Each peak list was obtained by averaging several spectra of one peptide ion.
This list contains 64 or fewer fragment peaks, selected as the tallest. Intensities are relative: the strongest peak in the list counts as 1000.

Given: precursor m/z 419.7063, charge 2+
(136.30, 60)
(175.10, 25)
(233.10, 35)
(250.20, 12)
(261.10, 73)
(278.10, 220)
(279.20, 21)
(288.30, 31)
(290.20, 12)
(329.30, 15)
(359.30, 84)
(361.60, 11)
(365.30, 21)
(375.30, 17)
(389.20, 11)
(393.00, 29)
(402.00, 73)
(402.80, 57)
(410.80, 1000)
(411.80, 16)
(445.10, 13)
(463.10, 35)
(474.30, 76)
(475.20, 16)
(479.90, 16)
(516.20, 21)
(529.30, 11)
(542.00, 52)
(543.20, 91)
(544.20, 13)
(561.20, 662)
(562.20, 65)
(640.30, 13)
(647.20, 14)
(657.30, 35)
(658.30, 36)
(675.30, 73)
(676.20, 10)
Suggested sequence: YNSDALR
Match probability: 99%
Modifications: none
Monoisotopic mass: 837.3981 Da
Bonds covered: 6 of 6
Protein: Glutamate 5-kinase (proB, P0A7B5)
Species: Escherichia coli
Stretches of unproven order: none
Annotation:
- prec-H2O 2+, 410.80
- y5, 561.20
- b2, 278.10
- y5-H2O, 543.20
- y3, 359.30
- y4, 474.30
- y6, 675.30
- b2-NH3, 261.10
- y5 iso1, 562.20
- y6-NH3, 658.30
- b4-NH3, 463.10
- y6-H2O, 657.30
- y2, 288.30
- y1, 175.10
- b3, 365.30
- y4 iso1, 475.20
- y6 iso1, 676.20

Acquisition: Species sampled: Escherichia coli. The peptide ions were fragmented by CID. Fragments were measured at unit resolution, so match them within 0.5 m/z.